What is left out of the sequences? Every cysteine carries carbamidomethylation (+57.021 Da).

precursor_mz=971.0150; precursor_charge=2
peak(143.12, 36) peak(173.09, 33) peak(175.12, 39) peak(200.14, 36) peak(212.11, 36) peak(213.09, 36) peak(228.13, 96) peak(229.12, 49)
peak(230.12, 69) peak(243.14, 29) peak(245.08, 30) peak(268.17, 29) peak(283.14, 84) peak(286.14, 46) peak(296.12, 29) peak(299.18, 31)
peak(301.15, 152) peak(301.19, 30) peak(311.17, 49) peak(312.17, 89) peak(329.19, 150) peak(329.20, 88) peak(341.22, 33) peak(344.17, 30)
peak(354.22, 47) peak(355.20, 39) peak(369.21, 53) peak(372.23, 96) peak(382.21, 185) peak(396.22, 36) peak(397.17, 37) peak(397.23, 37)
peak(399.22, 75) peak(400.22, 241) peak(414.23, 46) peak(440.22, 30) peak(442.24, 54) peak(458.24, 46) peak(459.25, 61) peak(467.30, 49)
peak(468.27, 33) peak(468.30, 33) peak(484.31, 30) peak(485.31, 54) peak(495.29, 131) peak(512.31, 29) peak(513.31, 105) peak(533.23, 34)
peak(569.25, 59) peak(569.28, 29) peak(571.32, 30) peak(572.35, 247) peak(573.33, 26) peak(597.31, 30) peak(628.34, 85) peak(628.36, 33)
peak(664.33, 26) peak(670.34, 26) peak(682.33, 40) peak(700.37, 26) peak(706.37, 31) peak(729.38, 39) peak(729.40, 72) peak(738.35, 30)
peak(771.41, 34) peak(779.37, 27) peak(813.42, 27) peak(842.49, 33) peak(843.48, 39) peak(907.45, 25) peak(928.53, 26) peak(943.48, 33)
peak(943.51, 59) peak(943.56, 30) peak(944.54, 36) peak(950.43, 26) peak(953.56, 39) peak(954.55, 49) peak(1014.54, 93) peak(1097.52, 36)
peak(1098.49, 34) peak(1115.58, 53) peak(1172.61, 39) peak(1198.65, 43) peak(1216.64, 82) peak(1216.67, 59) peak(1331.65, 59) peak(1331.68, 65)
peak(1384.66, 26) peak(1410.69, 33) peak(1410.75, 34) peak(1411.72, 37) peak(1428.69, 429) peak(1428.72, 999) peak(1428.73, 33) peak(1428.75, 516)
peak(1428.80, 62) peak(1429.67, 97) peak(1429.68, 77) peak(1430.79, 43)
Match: ATAGVIPDTTATLTGLEPGR
Chance of being right: 98%
Elemental formula: C83H141N23O30; Theoretical neutral mass: 1940.0215 Da; Cleavages seen: 14 of 19; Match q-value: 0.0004; Residues the ladder does not order: A1-T2, A3-G4, T12-L13, P18-G19
Peak identities: 175.12 [y(1)] | 329.19 [y(3)] | 458.24 [y(4)] | 571.32 [y(5)] | 628.34 [y(6)] | 729.38 [y(7)] | 943.51 [y(9)] | 1014.54 [y(10)] | 1216.64 [y(12)] | 1331.68 [y(13)] | 1428.73 [y(14)] | 771.41 [y(15)++] | 173.09 [b(2)] | 301.15 [b(4)] | 400.22 [b(5)] | 513.31 [b(6)] | 312.17 [y(3)-NH3] | 440.22 [y(4)-H2O] | 1198.65 [y(12)-H2O] | 1411.72 [y(14)-NH3] | 706.37 [y(14)-NH3++] | 283.14 [b(4)-H2O] | 382.21 [b(5)-H2O] | 495.29 [b(6)-H2O] | 485.31 [a(6)] | 228.13 [int. AGV]

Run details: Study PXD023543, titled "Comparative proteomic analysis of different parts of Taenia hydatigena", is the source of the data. The sample under study is from Taenia hydatigena. Cyst parts ground in liquid nitrogen with protease inhibitors, centrifuged, filtered; SDS-PAGE, gel bands in-gel digested; nanoLC-MS/MS on LTQ Orbitrap Velos, DDA top 8, HCD; Mascot search against Taenia solium database, iBAQ label-free quantification. Enzymatic digestion was performed using trypsin.